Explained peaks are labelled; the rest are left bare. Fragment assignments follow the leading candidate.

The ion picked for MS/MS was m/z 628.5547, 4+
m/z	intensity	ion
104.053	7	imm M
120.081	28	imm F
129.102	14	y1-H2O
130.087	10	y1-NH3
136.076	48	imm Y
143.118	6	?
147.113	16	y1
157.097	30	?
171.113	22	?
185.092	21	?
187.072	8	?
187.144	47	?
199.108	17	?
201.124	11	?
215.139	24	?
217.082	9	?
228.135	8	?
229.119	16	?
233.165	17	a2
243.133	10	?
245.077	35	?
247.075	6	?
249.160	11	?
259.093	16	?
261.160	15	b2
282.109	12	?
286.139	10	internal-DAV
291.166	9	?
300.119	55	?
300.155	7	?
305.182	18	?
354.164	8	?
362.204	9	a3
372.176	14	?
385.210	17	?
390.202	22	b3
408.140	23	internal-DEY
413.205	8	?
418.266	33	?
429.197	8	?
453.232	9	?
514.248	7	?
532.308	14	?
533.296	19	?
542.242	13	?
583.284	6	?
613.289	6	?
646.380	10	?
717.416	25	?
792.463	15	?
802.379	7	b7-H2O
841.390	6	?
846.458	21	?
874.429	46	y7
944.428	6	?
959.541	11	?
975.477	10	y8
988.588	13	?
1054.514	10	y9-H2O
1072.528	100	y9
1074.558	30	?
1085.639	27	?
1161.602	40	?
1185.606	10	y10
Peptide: IFELMDAVDEYIPTPERDTEK (90%)
Modified residues: none
Formula: C111H171N25O39S
Monoisotopic mass: 2510.1887 Da
Mass error: +0.4 ppm
Share of listed intensity explained: 35%
Bonds covered: 7 of 20
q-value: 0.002
Protein: Elongation factor Tu (tuf, P33166)
Position in protein: 190-210
Measured neutral mass: 2510.190 Da

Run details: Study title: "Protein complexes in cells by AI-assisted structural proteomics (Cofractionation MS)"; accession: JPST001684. The origin of the sample is Bacillus subtilis subsp. subtilis str. 168. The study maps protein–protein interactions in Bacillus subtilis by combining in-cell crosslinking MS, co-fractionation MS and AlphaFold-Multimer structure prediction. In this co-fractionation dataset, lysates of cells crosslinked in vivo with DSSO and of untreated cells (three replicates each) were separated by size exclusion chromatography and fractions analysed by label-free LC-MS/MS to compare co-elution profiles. Experimental condition: strain: 168. Protease used: trypsin. Spectra were acquired on Q Exactive.